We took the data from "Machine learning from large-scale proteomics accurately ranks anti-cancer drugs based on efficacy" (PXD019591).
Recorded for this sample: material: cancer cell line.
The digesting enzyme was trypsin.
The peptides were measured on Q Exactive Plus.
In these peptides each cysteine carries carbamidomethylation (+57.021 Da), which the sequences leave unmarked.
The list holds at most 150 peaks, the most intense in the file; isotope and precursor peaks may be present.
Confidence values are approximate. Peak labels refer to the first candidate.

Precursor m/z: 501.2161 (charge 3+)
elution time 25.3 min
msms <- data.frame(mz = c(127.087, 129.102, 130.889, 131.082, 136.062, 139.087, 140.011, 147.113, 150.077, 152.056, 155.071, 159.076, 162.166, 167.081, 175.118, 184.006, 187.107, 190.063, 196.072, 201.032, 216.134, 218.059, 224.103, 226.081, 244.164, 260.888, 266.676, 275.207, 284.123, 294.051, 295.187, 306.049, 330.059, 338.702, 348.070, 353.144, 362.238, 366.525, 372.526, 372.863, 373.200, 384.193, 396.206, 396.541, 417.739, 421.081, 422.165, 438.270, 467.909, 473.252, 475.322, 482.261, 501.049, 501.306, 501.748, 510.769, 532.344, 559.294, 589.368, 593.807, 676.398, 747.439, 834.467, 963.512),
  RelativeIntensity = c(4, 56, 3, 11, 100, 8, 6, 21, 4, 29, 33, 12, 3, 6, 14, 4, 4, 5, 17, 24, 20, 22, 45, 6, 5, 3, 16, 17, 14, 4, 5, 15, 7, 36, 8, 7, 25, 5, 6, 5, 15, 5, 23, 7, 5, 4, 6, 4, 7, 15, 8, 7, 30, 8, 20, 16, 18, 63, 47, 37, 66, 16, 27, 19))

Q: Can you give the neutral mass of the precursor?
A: Neutral mass: 1500.626 Da; formula: (m/z − 1.00728) × 3.

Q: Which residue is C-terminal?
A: Residue: lysine (K).

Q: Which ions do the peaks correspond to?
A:
147.11  y1+ +K
275.21  y2+ +K
362.24  y3+ +S
475.32  y4+ +L
532.34  y5+ +G
266.68  y5++
589.37  y6+ +G
295.19  y6++
676.40  y7+ +S
338.70  y7++
747.44  y8+ +A
834.47  y9+ +S
417.74  y9++
963.51  y10+ +E
482.26  y10++
510.77  y11++ +G
559.29  y12++ +P
373.20  y12+++
218.06  b2+ +GC
129.10  y1-H2O+
473.25  y10-H2O++
593.81  y13-H3PO4++
190.06  a2+
131.08  SA-CO internal
159.08  SA internal
216.13  SK internal
284.12  PGE internal

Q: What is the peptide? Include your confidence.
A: {"GCS(ph)PGESASGGLSKK": 0.99}